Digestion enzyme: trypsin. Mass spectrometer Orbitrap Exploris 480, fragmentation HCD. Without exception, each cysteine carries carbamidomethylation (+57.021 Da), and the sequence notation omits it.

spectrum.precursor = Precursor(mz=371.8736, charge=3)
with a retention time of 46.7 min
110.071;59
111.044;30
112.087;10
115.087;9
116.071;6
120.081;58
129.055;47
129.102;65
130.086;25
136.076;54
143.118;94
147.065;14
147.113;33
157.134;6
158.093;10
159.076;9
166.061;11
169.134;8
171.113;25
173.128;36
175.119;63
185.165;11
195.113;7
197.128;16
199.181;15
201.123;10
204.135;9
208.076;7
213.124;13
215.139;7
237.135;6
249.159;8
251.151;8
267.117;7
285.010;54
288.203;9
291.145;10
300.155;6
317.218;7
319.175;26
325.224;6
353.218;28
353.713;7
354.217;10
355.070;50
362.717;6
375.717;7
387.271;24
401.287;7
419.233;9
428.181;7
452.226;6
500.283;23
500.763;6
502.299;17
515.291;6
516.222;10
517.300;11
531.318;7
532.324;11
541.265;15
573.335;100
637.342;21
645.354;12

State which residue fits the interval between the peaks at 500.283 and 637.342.
The peaks are 137.059 apart, matching histidine (H) with residue mass 137.059.

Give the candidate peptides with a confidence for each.
1. LYSLHEPVR: 99%

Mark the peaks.
175.119 [y1] | 500.283 [y4] | 637.342 [y5] | 319.175 [y5^2] | 375.717 [y6^2] | 419.233 [y7^2] | 500.763 [y8^2] | 158.093 [y1-17] | 354.217 [y3-17] | 249.159 [a2] | 110.071 [imm(H)] | 112.087 [imm(R-17)] | 136.076 [imm(Y)]

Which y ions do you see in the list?
y1, y4, y5, y6, y7 and y8.

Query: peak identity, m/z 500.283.
That peak, m/z 500.283, is y4: the last 4 residues (EPVR), charge 1+.

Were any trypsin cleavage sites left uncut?
There are none.

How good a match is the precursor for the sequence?
Theoretical m/z = 371.8732, thus error = +1.0 ppm.